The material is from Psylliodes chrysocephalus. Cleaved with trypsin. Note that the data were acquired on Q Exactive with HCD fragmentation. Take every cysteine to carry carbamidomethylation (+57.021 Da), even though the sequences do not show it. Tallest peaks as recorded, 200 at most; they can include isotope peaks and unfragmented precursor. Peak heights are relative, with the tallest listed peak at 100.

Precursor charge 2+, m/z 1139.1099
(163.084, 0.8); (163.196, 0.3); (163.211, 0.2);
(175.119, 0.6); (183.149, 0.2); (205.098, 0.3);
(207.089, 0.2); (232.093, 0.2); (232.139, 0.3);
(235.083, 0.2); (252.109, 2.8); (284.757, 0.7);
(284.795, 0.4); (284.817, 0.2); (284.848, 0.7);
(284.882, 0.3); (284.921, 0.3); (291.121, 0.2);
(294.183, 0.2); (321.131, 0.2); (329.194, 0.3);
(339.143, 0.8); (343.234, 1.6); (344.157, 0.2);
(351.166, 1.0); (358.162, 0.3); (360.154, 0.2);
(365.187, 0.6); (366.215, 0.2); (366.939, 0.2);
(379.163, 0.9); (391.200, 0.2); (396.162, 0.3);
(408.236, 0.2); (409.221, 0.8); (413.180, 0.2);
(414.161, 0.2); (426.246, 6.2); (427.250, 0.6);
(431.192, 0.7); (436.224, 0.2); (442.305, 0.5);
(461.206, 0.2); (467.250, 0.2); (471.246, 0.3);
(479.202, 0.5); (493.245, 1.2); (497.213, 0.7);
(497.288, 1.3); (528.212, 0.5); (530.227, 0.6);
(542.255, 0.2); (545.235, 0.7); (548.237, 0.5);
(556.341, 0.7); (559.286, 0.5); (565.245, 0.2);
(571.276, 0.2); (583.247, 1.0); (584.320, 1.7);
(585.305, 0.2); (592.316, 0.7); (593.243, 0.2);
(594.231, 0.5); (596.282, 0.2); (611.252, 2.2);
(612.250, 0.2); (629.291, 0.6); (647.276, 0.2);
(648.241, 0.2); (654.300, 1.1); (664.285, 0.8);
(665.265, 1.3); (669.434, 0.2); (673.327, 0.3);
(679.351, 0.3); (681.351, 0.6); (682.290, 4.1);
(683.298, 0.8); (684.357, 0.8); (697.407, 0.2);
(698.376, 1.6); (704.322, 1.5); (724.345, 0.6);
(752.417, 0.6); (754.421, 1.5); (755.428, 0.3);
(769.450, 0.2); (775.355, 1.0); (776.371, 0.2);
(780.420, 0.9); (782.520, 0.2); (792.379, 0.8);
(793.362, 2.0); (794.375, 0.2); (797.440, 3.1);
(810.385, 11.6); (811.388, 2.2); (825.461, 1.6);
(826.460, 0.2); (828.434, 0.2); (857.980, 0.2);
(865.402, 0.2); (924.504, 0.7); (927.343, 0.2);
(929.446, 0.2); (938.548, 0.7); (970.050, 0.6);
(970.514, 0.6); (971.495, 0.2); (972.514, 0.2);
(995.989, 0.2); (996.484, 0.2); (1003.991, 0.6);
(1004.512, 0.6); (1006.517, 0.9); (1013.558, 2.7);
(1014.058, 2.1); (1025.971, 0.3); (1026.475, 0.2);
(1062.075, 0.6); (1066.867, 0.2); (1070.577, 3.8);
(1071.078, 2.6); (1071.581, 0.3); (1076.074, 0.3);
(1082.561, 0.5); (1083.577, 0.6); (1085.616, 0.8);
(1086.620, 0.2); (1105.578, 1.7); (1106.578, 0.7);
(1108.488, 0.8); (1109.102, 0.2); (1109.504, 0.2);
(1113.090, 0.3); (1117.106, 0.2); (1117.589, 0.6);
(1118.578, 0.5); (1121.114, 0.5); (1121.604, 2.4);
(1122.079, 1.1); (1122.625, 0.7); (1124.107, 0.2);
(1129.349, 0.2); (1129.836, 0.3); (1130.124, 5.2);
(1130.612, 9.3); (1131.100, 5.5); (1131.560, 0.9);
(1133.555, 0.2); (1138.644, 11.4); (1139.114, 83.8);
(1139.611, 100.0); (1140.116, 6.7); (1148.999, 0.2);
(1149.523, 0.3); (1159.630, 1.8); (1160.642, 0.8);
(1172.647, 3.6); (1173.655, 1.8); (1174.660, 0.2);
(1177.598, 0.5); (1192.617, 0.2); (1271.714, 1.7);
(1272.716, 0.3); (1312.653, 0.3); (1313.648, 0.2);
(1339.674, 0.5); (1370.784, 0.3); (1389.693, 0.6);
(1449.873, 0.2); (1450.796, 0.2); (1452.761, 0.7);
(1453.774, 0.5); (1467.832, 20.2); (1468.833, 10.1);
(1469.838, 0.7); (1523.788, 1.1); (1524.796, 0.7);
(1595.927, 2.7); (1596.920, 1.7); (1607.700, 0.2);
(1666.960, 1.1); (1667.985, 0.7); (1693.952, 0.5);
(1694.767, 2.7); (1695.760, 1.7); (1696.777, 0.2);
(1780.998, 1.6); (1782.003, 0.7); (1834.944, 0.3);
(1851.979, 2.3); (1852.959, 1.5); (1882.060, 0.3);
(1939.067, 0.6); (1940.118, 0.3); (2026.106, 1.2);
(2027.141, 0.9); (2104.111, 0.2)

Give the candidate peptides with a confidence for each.
HNSGTNAKPVVSFIAGLSAPPGR - very strong

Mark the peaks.
1139.61 (prec++ M+1); 1139.11 (prec++); 1467.83 (y15); 810.39 (b8); 1468.83 (y15 M+1); 1130.61 (prec-NH3++); 1140.12 (prec++ M+2); 426.25 (y4); 682.29 (b7); 1070.58 (y22++); 1172.65 (y12); 252.11 (b2); 1595.93 (y16); 1013.56 (y21++); 1071.08 (y22++ M+1); 1851.98 (b19); 811.39 (b8 M+1); 611.25 (b6); 1014.06 (y21++ M+1); 793.36 (b8-NH3); 1173.66 (y12 M+1); 1105.58 (b11); 584.32 (y6); 1271.71 (y13); 1596.92 (y16 M+1); 1781.00 (y18); 825.46 (y9); 754.42 (y8); 497.29 (y5); 665.27 (b7-NH3); 2026.11 (y21); 654.30 (a7); 1666.96 (y17); 1523.79 (b15); 1006.52 (b10); 409.22 (y4-NH3); 683.30 (b7 M+1); 339.14 (b3); 664.29 (b7-H2O); 792.38 (b8-H2O); 1085.62 (y11); 1782.00 (y18 M+1); 1106.58 (b11 M+1); 938.55 (y10); 497.21 (b5); 1452.76 (b14); 1524.80 (b15 M+1); 1469.84 (y15 M+2); 175.12 (y1); 970.05 (y20++); 1062.08 (y22-NH3++); 1939.07 (y20); 427.25 (y4 M+1); 1339.67 (b13); 479.20 (b5-H2O); 594.23 (b6-NH3); 1453.77 (b14 M+1); 329.19 (y3); 396.16 (b4); 1272.72 (y13 M+1); 1071.58 (y22++ M+2); 232.14 (y2); 1370.78 (y14); 755.43 (y8 M+1); 1882.06 (y19); 1834.94 (b19-NH3); 235.08 (b2-NH3); 1174.66 (y12 M+2); 612.25 (b6 M+1); 1450.80 (y15-NH3); 321.13 (b3-H2O); 697.41 (y7); 826.46 (y9 M+1); 1192.62 (b12); 1086.62 (y11 M+1); 360.15 (internal NSGT); 344.16 (internal GTNA); 408.24 (y4-H2O); 593.24 (b6-H2O)